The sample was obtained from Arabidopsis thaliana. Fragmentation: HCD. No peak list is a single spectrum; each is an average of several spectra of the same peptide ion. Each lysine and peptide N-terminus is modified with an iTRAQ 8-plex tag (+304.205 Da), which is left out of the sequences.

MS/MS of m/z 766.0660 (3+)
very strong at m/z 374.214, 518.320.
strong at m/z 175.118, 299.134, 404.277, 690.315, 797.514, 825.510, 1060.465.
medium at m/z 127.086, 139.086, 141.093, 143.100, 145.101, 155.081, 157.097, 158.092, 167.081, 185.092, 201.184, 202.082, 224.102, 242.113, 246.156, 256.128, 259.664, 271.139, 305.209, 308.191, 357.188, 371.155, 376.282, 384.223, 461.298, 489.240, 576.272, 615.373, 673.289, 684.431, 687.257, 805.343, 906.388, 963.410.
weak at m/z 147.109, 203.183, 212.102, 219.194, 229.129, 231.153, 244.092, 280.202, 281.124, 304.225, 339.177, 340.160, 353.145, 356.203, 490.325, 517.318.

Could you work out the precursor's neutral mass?
2295.176 Da, i.e. (m/z − 1.00728) × 3.

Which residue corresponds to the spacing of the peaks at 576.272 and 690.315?
It works out to 114.043, which fits asparagine (N) (residue mass 114.043).

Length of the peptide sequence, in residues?
Length: 21 residues.

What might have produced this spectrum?
VGGPPLPSGGLPGTDNSDQAR
ID confidence: 99%
Alternatives: none

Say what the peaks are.
y1 175.118, y2 246.156, y3 374.214, y4 489.240, y5 576.272, y6 690.315, y7 805.343, y8 906.388, y9 963.410, y10 1060.465, b1 404.277, b2 461.298, b3 518.320, b4 615.373, b6 825.510, y1-NH3 158.092, y2-NH3 229.129, y3-H2O 356.203, y3-NH3 357.188, y6-NH3 673.289, a1 376.282, a3 490.325, a6 797.514, int GP-CO 127.086, int GP 155.081, int PS-CO 157.097, int PS-H2O 167.081, int PS 185.092, int NS 202.082, int GGP 212.102, int PSG-H2O 224.102, int PSG 242.113, int DQ 244.092, int PGT 256.128, int PSGG 299.134, int PPL 308.191, int PGTD 371.155, tag ion 305.209

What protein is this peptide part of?
Oxygen-evolving enhancer protein 3-2, chloroplastic (PSBQ2, Q41932), residues 89 to 109.